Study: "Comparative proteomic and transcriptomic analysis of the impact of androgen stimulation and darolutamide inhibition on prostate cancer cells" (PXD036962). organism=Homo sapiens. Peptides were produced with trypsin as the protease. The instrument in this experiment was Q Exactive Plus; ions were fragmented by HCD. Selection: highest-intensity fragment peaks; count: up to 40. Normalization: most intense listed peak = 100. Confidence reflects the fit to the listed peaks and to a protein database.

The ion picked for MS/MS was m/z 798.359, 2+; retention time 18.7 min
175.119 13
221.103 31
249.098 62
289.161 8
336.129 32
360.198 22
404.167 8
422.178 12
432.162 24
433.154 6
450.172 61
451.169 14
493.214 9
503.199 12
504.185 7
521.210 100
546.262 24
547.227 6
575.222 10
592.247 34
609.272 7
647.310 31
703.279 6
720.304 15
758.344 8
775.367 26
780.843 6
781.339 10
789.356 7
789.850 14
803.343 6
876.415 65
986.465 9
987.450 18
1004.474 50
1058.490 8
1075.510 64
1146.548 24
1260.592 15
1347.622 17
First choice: unidentified
Precursor neutral mass: 1594.703 Da